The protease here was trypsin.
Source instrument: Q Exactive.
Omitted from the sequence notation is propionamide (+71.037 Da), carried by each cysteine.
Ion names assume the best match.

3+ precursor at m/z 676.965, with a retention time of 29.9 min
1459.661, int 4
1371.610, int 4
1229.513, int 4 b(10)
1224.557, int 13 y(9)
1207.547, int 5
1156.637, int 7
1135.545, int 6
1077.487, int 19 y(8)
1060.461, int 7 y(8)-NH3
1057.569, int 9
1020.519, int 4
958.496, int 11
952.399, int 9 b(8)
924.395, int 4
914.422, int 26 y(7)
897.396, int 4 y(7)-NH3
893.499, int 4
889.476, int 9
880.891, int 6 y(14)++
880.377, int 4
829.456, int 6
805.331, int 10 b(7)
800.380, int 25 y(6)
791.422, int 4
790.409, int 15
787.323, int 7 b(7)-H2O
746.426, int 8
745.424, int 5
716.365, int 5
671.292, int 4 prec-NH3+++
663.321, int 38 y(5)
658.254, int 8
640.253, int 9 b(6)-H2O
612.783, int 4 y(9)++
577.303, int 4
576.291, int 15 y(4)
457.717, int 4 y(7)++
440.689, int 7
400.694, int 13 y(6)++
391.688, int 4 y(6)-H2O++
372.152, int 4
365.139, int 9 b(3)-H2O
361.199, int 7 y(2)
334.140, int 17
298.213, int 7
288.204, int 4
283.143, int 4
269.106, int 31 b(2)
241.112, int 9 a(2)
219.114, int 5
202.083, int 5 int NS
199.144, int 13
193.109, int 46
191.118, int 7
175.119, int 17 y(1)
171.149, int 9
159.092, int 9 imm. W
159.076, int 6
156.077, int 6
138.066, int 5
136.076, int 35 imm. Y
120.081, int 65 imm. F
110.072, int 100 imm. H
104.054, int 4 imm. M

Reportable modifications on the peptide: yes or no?
No, nothing to report.

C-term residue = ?
Arginine, symbol R.

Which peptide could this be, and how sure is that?
HMNSTSFFYNHSSQWR
How sure: 0.99